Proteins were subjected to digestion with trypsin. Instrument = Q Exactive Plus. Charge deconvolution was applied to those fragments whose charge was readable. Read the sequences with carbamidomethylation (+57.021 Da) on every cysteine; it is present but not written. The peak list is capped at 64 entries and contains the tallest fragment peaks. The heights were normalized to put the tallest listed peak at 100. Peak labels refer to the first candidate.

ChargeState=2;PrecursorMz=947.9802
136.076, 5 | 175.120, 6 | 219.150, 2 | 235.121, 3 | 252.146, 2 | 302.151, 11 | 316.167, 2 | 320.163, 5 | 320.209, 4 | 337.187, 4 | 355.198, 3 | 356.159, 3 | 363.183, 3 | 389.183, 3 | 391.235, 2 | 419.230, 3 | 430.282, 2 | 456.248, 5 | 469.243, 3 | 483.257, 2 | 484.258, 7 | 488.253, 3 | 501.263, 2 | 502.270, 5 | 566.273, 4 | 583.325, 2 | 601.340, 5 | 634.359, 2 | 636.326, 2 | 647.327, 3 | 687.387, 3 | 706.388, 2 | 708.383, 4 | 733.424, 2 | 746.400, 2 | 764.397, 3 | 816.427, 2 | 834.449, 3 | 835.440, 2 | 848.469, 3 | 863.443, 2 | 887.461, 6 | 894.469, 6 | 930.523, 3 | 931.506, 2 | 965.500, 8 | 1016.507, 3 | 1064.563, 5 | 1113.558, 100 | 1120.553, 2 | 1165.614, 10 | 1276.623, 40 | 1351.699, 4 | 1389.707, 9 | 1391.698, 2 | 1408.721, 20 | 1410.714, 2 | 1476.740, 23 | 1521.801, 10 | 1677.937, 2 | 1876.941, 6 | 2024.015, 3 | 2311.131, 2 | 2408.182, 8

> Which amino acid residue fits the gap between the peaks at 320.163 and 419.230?
The difference is 99.067, which corresponds to valine (V), residue mass 99.068.

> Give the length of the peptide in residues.
The peptide has 17 residues.

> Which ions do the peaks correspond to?
175.120 = y1, 430.282 = y4, 687.387 = y6, 816.427 = y7, 887.461 = y8, 1016.507 = y9, 1113.558 = y10, 1276.623 = y11, 1389.707 = y12, 1476.740 = y13, 320.163 = b3, 419.230 = b4, 302.151 = b3-H2O, 488.253 = b5-H2O, 601.340 = b6-H2O, 764.397 = b7-H2O, 391.235 = a4, 136.076 = immonium Y

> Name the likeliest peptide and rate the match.
1. ATFVSLYPEAEQEAIAR | 0.99

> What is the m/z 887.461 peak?
The annotation at m/z 887.461 is y8, which stands for the last 8 residues (AEQEAIAR), charge 1+.

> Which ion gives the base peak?
Identity of m/z 1113.558: y10 - the last 10 residues (PEAEQEAIAR), charge 1+.

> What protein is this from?
Baseplate assembly protein (HWQ14_08360, A0A7H8UDS0), residues 29 to 45.